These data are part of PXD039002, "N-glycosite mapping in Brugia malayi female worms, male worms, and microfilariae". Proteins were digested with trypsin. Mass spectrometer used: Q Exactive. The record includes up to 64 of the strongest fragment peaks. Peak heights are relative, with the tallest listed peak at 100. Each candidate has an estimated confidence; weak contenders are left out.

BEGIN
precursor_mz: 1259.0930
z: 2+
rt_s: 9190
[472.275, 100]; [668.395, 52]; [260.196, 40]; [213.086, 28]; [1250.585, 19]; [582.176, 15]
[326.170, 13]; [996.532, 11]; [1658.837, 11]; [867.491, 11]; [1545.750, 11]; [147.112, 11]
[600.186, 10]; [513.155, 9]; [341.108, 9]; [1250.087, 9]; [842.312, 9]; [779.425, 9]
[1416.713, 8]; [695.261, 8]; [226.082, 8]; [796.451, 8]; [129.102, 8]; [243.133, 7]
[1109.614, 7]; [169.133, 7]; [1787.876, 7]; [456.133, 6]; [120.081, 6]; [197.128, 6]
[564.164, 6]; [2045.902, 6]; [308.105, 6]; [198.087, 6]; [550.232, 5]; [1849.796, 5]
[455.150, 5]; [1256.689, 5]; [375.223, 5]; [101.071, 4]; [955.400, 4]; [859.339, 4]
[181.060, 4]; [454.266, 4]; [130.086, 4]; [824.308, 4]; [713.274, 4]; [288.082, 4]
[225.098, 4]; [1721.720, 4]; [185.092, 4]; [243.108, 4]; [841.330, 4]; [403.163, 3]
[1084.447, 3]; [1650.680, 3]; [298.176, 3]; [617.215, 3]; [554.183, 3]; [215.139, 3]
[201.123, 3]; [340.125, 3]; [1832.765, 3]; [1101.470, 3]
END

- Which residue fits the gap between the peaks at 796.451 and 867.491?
  For a gap of 71.040, the match is alanine (A), with residue mass 71.037.

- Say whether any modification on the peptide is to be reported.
  Yes. Mods: carbamidomethylation on C11.

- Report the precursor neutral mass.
  (m/z − 1.00728) × 2 = 2516.171 Da.

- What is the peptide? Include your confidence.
  QNDDGSLELEC(+57.02)FLEAQPVPDIK (confident, 99%)

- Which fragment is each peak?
  a1 101.071
imm F 120.081
y1-H2O 129.102
y1-NH3 130.086
y1 147.112
int PV-CO 169.133
int PD-CO 185.092
int PV 197.128
int SL 201.123
int PD 213.086
int LE-CO 215.139
b2-H2O 225.098
b2-NH3 226.082
b2 243.108
int LE 243.133
y2 260.196
int DDG 288.082
int C(+57.02)F 308.105
int PDI 326.170
b3-H2O 340.125
b3-NH3 341.108
y3 375.223
int LEC(+57.02) 403.163
y4-H2O 454.266
b4-H2O 455.150
b4-NH3 456.133
y4 472.275
b5-NH3 513.155
int LEC(+57.02)F 550.232
b6-NH3 600.186
b6 617.215
y6 668.395
b7-NH3 713.274
y7-NH3 779.425
y7 796.451
b8-H2O 841.330
b8-NH3 842.312
b8 859.339
y8 867.491
b9-NH3 955.400
y9 996.532
b10-NH3 1084.447
b10 1101.470
y10 1109.614
precursor-H2O++ 1250.087
precursor-NH3++ 1250.585
y11 1256.689
y12 1416.713
y13 1545.750
b14 1650.680
y14 1658.837
b15 1721.720
y15 1787.876
b16-NH3 1832.765
b16 1849.796
b18 2045.902